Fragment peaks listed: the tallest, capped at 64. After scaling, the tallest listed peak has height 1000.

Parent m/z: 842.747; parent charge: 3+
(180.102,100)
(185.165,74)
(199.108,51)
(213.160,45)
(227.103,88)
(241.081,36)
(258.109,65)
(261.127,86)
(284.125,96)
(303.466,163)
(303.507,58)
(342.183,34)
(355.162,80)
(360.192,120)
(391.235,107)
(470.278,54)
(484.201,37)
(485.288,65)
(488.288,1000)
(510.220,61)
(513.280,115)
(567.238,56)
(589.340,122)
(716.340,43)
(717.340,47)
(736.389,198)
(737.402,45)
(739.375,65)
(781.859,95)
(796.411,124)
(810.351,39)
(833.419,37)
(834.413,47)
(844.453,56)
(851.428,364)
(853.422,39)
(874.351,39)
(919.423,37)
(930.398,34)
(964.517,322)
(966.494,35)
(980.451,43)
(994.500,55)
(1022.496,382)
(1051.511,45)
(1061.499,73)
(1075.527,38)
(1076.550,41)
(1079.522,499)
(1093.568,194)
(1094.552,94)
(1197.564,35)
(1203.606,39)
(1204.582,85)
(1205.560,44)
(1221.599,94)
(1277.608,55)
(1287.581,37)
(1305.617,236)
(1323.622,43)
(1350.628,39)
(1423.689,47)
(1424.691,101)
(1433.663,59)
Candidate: VIYHPEGPEGPEQELDFTPPFK (near certain, 99%)
PTMs: none
Formula: C118H168N26O36
Monoisotopic mass: 2525.2115 Da
Intensity explained: 81%
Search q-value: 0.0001
Measured neutral mass: 2525.219 Da
Order not shown by the fragments: V1-I2, Y3-H4, P5-E6, P8-E9, P11-E12, P20-K22
Peak assignments:
(180.102,100) [?]
(185.165,74) [a2+]
(199.108,51) [int(TP)]
(213.160,45) [b2+]
(227.103,88) [int(PE)]
(241.081,36) [?]
(258.109,65) [int(EQ)]
(261.127,86) [?]
(284.125,96) [int(PEG)]
(303.466,163) [?]
(303.507,58) [?]
(342.183,34) [int(PPF)]
(355.162,80) [int(PEQ)]
(360.192,120) [y6-NH3++]
(391.235,107) [y3+]
(470.278,54) [y4-H2O+]
(484.201,37) [int(PEQE)]
(485.288,65) [a4+]
(488.288,1000) [y4+]
(510.220,61) [int(PEGPE)]
(513.280,115) [b4+]
(567.238,56) [int(PEGPEG)]
(589.340,122) [y5+]
(716.340,43) [?]
(717.340,47) [b13++]
(736.389,198) [y6+]
(737.402,45) [?]
(739.375,65) [b6+]
(781.859,95) [b14++]
(796.411,124) [b7+]
(810.351,39) [?]
(833.419,37) [y7-H2O+]
(834.413,47) [y7-NH3+]
(844.453,56) [?]
(851.428,364) [y7+]
(853.422,39) [?]
(874.351,39) [?]
(919.423,37) [?]
(930.398,34) [?]
(964.517,322) [y8+]
(966.494,35) [?]
(980.451,43) [?]
(994.500,55) [a9+]
(1022.496,382) [b9+]
(1051.511,45) [?]
(1061.499,73) [b10-H2O+]
(1075.527,38) [y9-H2O+]
(1076.550,41) [y9-NH3+]
(1079.522,499) [b10+]
(1093.568,194) [y9+]
(1094.552,94) [?]
(1197.564,35) [?]
(1203.606,39) [y10-H2O+]
(1204.582,85) [y10-NH3+]
(1205.560,44) [y21-NH3++]
(1221.599,94) [y10+]
(1277.608,55) [?]
(1287.581,37) [b12-H2O+]
(1305.617,236) [b12+]
(1323.622,43) [?]
(1350.628,39) [?]
(1423.689,47) [?]
(1424.691,101) [?]
(1433.663,59) [b13+]

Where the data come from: This sample is of Drosophila melanogaster origin. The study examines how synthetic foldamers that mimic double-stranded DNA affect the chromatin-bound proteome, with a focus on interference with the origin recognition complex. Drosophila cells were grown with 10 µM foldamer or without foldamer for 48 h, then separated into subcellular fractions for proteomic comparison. Recorded for this sample: material: cultured cells; medium: Schneider's Drosophila medium; time: 48 h. The peptides come from proteins digested with trypsin. Instrument: Q Exactive HF, HCD.